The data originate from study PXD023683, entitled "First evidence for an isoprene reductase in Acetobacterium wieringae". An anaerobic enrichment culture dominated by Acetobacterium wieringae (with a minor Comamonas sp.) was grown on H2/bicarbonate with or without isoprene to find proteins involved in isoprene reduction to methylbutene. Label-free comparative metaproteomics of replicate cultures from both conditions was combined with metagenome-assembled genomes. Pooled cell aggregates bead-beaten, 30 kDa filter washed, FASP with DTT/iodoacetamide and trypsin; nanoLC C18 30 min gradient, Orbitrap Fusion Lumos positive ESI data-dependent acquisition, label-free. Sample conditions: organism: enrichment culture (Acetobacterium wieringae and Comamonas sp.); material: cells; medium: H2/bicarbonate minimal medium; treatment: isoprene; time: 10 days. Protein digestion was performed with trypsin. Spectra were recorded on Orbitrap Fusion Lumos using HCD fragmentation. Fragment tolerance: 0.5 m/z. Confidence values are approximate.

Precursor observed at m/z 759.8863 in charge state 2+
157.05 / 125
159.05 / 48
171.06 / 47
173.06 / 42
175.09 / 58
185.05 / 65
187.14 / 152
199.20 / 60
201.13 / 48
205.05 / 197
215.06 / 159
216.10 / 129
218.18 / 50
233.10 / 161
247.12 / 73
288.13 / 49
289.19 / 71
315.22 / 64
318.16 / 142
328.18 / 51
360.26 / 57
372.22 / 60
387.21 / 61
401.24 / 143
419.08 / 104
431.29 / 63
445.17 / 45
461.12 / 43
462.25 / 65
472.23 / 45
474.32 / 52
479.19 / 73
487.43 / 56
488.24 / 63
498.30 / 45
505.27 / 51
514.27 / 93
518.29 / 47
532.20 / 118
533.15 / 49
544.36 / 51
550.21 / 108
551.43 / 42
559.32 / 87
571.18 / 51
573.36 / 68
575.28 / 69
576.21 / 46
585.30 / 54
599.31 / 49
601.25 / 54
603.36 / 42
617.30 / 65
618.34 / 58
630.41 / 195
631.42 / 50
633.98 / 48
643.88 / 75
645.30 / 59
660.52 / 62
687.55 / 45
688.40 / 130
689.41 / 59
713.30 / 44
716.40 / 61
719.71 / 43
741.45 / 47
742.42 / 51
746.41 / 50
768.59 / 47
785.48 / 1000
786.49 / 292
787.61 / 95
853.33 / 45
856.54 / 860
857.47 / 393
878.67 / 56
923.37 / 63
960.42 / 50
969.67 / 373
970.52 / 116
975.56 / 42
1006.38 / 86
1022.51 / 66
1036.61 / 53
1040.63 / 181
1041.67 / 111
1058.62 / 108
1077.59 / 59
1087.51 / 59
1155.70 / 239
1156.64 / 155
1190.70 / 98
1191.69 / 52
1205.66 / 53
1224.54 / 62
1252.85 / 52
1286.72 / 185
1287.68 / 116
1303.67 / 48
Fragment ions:
157.05 → y1-H2O
175.09 → y1
205.05 → a2
215.06 → b2-H2O
233.10 → b2
288.13 → y2
387.21 → y3
461.12 → b4-H2O
479.19 → b4
498.30 → y4-H2O
532.20 → b5-H2O
533.15 → b5-H2O 13C
550.21 → b5
617.30 → y5
643.88 → y12²⁺
645.30 → b6-H2O
688.40 → y6
689.41 → y6 13C
716.40 → b7-H2O
785.48 → y7
786.49 → y7 13C
856.54 → y8
857.47 → y8 13C
969.67 → y9
970.52 → y9 13C
1040.63 → y10
1041.67 → y10 13C
1155.70 → y11
1156.64 → y11 13C
1286.72 → y12
1287.68 → y12 13C
Peptide call: TMMDAIAPATEVIR
Probability correct: 0.99
Intensity explained: 56%
Backbone bonds with an ion: 11 of 13
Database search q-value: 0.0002
Order taken from the database: T1-M2, T10-E11